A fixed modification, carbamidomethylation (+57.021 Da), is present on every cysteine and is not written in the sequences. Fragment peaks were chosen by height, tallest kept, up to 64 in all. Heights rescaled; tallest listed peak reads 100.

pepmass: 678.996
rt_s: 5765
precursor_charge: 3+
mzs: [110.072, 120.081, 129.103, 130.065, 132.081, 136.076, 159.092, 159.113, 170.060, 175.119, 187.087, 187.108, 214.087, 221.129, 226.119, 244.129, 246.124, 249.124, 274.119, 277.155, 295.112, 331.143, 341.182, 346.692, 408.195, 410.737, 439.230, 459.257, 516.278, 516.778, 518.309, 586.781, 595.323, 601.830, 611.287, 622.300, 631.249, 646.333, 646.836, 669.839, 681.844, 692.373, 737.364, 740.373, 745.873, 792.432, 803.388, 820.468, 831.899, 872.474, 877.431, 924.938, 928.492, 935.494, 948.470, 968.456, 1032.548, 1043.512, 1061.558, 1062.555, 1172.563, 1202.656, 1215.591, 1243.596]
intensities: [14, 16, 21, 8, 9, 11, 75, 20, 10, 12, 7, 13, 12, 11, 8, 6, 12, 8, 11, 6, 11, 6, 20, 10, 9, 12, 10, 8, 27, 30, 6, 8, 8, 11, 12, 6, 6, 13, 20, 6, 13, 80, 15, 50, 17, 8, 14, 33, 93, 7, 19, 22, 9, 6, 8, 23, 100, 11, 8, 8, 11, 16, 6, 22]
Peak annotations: y1 +R = 175.119, y3 +YT = 439.230, y5 +GV = 595.323, y6 +P = 692.373, y6^2+ = 346.692, y7 +K = 820.468, y7^2+ = 410.737, y8 +D = 935.494, y9 +P = 1032.548, y9^2+ = 516.778, y11 +GL = 1202.656, y11^2+ = 601.830, y12^2+ +C = 681.844, y13^2+ +Q = 745.873, y14^2+ +D = 803.388, y15^2+ +G = 831.899, y16^2+ +W = 924.938, y17^2+ +S = 968.456, b2 +VS = 187.108, y13-NH3^2+ = 737.364, a2 = 159.113, int(DK) = 244.129, int(SW-CO) = 246.124, int(SW) = 274.119, int(SWG) = 331.143, int(PDK) = 341.182, Y immonium = 136.076, W immonium = 159.092
Best match: VSWGDQCGLPDKPGVYTR - 99%
PTMs: only the fixed ones; Theoretical neutral mass: 2033.9629 Da; Share of listed intensity explained: 62%; Bond coverage: 14 of 17; Protein match: Transmembrane protease serine 11D (TMPRSS11D, O60235); Position in protein: 387-404

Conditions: The sample was obtained from Homo sapiens. Experimental condition: material: stimulated saliva; extract: LysC and trypsin digest; method: nano-LC C18 reversed phase, Q Exactive HF, top12 DDA HCD. MS/MS fragmentation: HCD.